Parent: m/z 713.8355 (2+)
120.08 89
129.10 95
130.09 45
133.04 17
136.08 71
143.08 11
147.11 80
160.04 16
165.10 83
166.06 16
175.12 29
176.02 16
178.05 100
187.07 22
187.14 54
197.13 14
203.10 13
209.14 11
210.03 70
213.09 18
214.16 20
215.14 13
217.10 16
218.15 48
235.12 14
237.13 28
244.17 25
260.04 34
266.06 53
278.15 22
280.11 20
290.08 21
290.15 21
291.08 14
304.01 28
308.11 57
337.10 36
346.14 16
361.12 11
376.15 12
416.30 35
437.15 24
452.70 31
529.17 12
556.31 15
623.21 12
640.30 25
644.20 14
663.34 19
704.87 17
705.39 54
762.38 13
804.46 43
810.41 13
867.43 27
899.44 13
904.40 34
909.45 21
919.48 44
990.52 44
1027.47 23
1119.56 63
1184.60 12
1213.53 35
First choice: FC(+57.02)EADVSSDLRK, 0.99
PTMs: carbamidomethylation on C2
Monoisotopic mass: 1425.6558 Da
Mass error: +0.4 ppm
Cleavages seen: 8 of 11
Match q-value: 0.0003
Precursor neutral mass: 1425.656 Da
Marked peaks:
imm F: 120.08
y1-H2O: 129.10
y1-NH3: 130.09
imm C(cam): 133.04
y1: 147.11
a2: 280.11
b2: 308.11
C(+57.02)EA internal: 361.12
y3: 416.30
b3: 437.15
b5: 623.21
y11^2+: 640.30
y6: 705.39
y7: 804.46
y8: 919.48
y9: 990.52
y10: 1119.56

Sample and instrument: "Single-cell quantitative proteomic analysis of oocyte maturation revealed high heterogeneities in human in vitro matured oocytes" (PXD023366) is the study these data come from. Organism(s): Homo sapiens. Experimental condition: material: oocyte (single cell); time: metaphase II; treatment: in vivo maturation. Digestion protease: trypsin. Acquisition: HCD on Q Exactive HF.